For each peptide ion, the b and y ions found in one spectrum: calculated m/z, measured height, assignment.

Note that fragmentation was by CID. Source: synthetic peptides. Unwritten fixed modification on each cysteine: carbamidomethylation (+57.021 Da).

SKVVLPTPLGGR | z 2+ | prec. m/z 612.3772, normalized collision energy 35
175.119 / 2 y(1), 216.134 / 74 b(2), 232.140 / 3 y(2), 289.162 / 6 y(3), 315.203 / 101 b(3), 349.203 / 5 y(7) 2+, 363.231 / 4 b(7) 2+, 402.246 / 7 y(4), 405.745 / 5 y(8) 2+, 411.758 / 4 b(8) 2+,
414.271 / 141 b(4), 455.279 / 3 y(9) 2+, 468.300 / 77 b(9) 2+, 496.811 / 7 b(10) 2+, 499.299 / 96 y(5), 504.814 / 10 y(10) 2+, 527.355 / 599 b(5), 568.861 / 18 y(11) 2+, 600.346 / 44 y(6), 624.408 / 10 b(6),
697.399 / 999 y(7), 725.456 / 21 b(7), 810.483 / 288 y(8), 822.508 / 7 b(8), 909.552 / 278 y(9), 935.592 / 10 b(9), 992.614 / 3 b(10), 1008.620 / 184 y(10), 1049.635 / 8 b(11)

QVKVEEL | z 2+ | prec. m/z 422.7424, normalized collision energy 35
132.102 / 999 y(1), 228.134 / 214 b(2), 228.152 / 214 b(4) 2+, 261.145 / 527 y(2), 292.674 / 18 b(5) 2+, 309.179 / 10 y(5) 2+, 356.229 / 17 b(3), 357.195 / 529 b(6) 2+, 390.187 / 203 y(3), 455.298 / 44 b(4),
489.255 / 108 y(4), 584.340 / 319 b(5), 617.350 / 804 y(5), 713.383 / 885 b(6), 716.419 / 48 y(6)

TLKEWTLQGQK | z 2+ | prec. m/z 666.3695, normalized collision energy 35
215.139 / 13 b(2), 275.171 / 10 y(2), 287.171 / 1 y(5) 2+, 332.193 / 80 y(3), 343.234 / 46 b(3), 380.205 / 2 b(6) 2+, 430.735 / 2 y(7) 2+, 460.251 / 64 y(4), 472.277 / 215 b(4), 495.256 / 6 y(8) 2+,
500.777 / 8 b(8) 2+, 529.287 / 10 b(9) 2+, 559.304 / 999 y(9) 2+, 573.336 / 96 y(5), 593.317 / 8 b(10) 2+, 615.846 / 76 y(10) 2+, 658.356 / 136 b(5), 674.383 / 155 y(6), 759.404 / 39 b(6), 860.462 / 497 y(7),
872.488 / 59 b(7), 989.505 / 580 y(8), 1000.546 / 79 b(8), 1057.568 / 17 b(9), 1117.600 / 140 y(9), 1185.626 / 47 b(10), 1230.684 / 1 y(10)

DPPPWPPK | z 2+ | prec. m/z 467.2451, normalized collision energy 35
147.113 / 12 y(1), 213.087 / 183 b(2), 244.166 / 14 y(2), 264.152 / 2 y(4) 2+, 310.140 / 87 b(3), 312.679 / 4 y(5) 2+, 341.218 / 219 y(3), 361.205 / 999 y(6) 2+, 407.193 / 6 b(4), 409.732 / 146 y(7) 2+,
527.298 / 7 y(4), 593.272 / 190 b(5), 624.350 / 132 y(5), 690.325 / 20 b(6), 721.403 / 699 y(6), 787.377 / 22 b(7), 818.456 / 1 y(7)

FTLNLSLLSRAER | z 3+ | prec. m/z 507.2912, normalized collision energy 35
175.119 / 7 y(1), 188.103 / 1 y(3) 2+, 249.123 / 110 b(2), 266.154 / 3 y(4) 2+, 304.162 / 1 y(2), 309.670 / 8 y(5) 2+, 362.207 / 3 b(3), 366.212 / 13 y(6) 2+, 375.199 / 7 y(3), 422.754 / 24 y(7) 2+,
466.270 / 151 y(8) 2+, 476.250 / 16 b(4), 522.812 / 90 y(9) 2+, 531.300 / 2 y(4), 573.338 / 3 b(10) 2+, 579.833 / 167 y(10) 2+, 589.334 / 10 b(5), 618.332 / 1 y(5), 636.375 / 999 y(11) 2+, 673.377 / 7 b(12) 2+,
676.366 / 3 b(6), 686.899 / 205 y(12) 2+, 789.451 / 4 b(7), 844.500 / 1 y(7), 902.535 / 1 b(8), 1145.668 / 1 b(10)

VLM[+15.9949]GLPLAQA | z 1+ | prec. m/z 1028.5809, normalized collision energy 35
289.151 / 3 y(3), 360.195 / 1 b(3), 402.235 / 3 y(4), 417.217 / 23 b(4), 499.287 / 999 y(5), 530.301 / 146 b(5), 612.372 / 22 y(6), 627.353 / 24 b(6), 669.393 / 37 y(7), 740.438 / 221 b(7),
811.475 / 579 b(8), 816.428 / 86 y(8), 929.512 / 9 y(9), 939.533 / 657 b(9)

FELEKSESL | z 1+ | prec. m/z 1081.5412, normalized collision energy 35
390.202 / 124 b(3), 435.209 / 12 y(4), 519.245 / 422 b(4), 563.304 / 361 y(5), 647.340 / 295 b(5), 692.346 / 229 y(6), 734.372 / 560 b(6), 805.430 / 400 y(7), 863.415 / 999 b(7), 934.473 / 26 y(8),
950.447 / 849 b(8)

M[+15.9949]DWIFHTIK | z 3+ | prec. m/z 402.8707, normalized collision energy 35
147.113 / 160 y(1), 181.126 / 18 y(3) 2+, 249.655 / 112 y(4) 2+, 260.197 / 200 y(2), 263.070 / 113 b(2), 323.190 / 383 y(5) 2+, 361.245 / 212 y(3), 379.732 / 999 y(6) 2+, 423.684 / 35 b(6) 2+, 449.149 / 62 b(3),
472.771 / 781 y(7) 2+, 474.208 / 104 b(7) 2+, 498.303 / 218 y(4), 530.285 / 334 y(8) 2+, 530.750 / 308 b(8) 2+, 562.233 / 79 b(4), 645.372 / 159 y(5), 709.301 / 27 b(5), 758.456 / 32 y(6), 846.360 / 1 b(6),
947.408 / 4 b(7)

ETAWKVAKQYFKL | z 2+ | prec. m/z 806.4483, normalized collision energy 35
231.098 / 9 b(2), 260.197 / 89 y(2), 302.135 / 40 b(3), 358.192 / 3 b(6) 2+, 393.711 / 2 b(7) 2+, 407.265 / 79 y(3), 449.263 / 4 y(7) 2+, 457.758 / 14 b(8) 2+, 488.214 / 86 b(4), 498.797 / 2 y(8) 2+,
562.845 / 46 y(9) 2+, 570.329 / 116 y(4), 603.319 / 14 b(10) 2+, 616.309 / 40 b(5), 655.885 / 169 y(10) 2+, 676.854 / 145 b(11) 2+, 691.403 / 174 y(11) 2+, 698.387 / 192 y(5), 715.377 / 229 b(6), 740.901 / 999 b(12) 2+,
786.414 / 171 b(7), 826.482 / 187 y(6), 897.519 / 518 y(7), 914.509 / 94 b(8), 996.588 / 523 y(8), 1042.568 / 91 b(9), 1124.683 / 302 y(9), 1205.631 / 202 b(10), 1310.762 / 53 y(10), 1352.700 / 344 b(11),
1381.799 / 20 y(11), 1480.795 / 1 b(12), 1482.847 / 1 y(12)

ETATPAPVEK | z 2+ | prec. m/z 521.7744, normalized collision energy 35
231.098 / 15 b(2), 276.155 / 11 y(2), 302.135 / 9 b(3), 320.687 / 60 y(6) 2+, 371.211 / 44 y(7) 2+, 375.224 / 4 y(3), 403.182 / 92 b(4), 406.729 / 10 y(8) 2+, 457.253 / 1 y(9) 2+, 472.277 / 71 y(4),
500.235 / 7 b(5), 543.314 / 13 y(5), 571.272 / 5 b(6), 640.366 / 999 y(6), 741.414 / 52 y(7), 767.393 / 3 b(8), 812.451 / 54 y(8), 896.436 / 4 b(9), 913.499 / 1 y(9)

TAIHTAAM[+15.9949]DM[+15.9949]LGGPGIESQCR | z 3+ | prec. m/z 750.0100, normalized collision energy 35
212.121 / 3 b(4) 2+, 232.108 / 1 y(3) 2+, 286.176 / 28 b(3), 298.164 / 12 b(6) 2+, 335.150 / 127 y(2), 340.145 / 5 y(5) 2+, 396.687 / 17 y(6) 2+, 407.200 / 7 b(8) 2+, 423.235 / 27 b(4), 425.198 / 6 y(7) 2+,
463.208 / 111 y(3), 464.713 / 116 b(9) 2+, 473.724 / 909 y(8) 2+, 502.235 / 326 y(9) 2+, 524.283 / 36 b(5), 530.746 / 258 y(10) 2+, 538.231 / 316 b(10) 2+, 550.240 / 424 y(4), 587.288 / 165 y(11) 2+, 594.773 / 104 b(11) 2+,
595.320 / 142 b(6), 623.284 / 132 b(12) 2+, 651.794 / 265 b(13) 2+, 660.805 / 142 y(12) 2+, 666.357 / 68 b(7), 679.283 / 999 y(5), 700.321 / 79 b(14) 2+, 718.319 / 56 y(13) 2+, 728.832 / 441 b(15) 2+, 785.374 / 768 b(16) 2+,
792.367 / 143 y(6), 813.392 / 61 b(8), 827.355 / 70 y(15) 2+, 849.895 / 322 b(17) 2+, 862.874 / 15 y(16) 2+, 893.411 / 153 b(18) 2+, 913.398 / 57 y(17) 2+, 928.419 / 69 b(9), 946.441 / 496 y(8), 957.440 / 184 b(19) 2+,
981.927 / 11 y(18) 2+, 1003.463 / 245 y(9), 1060.484 / 433 y(10), 1073.988 / 10 y(20) 2+, 1075.455 / 112 b(10), 1173.568 / 56 y(11), 1188.539 / 123 b(11), 1245.560 / 204 b(12), 1302.582 / 280 b(13), 1320.604 / 3 y(12),
1435.630 / 8 y(13), 1456.656 / 6 b(15), 1569.740 / 2 b(16)